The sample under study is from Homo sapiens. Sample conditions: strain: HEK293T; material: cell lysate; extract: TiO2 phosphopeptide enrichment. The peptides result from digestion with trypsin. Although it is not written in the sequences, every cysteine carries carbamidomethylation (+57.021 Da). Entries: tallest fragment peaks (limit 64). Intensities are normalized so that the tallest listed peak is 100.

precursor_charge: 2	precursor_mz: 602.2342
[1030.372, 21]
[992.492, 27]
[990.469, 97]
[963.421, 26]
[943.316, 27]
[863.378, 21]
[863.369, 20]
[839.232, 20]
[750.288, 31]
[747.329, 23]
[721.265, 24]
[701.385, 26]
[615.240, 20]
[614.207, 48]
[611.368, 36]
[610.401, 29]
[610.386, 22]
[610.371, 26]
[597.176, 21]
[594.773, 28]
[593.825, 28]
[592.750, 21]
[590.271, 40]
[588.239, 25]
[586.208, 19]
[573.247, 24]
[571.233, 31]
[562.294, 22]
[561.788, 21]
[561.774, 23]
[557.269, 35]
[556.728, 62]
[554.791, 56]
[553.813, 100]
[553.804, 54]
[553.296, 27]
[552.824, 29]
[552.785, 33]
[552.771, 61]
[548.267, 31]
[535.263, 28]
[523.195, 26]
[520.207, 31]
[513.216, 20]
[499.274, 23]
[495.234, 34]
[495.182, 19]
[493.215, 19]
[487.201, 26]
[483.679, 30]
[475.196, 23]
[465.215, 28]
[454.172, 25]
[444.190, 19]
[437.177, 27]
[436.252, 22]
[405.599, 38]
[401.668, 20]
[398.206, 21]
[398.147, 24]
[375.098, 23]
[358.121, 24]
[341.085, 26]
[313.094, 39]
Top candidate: PY[+79.9663]LCPECGK
Probability correct: 0.50
Other contenders: none
Peak identities:
* 493.215 = y4
* 590.271 = y5
* 750.288 = y6
* 863.378 = y7
* 341.085 = b2
* 454.172 = b3
* 614.207 = b4
* 475.196 = y4-H2O
* 313.094 = a2
* 586.208 = a4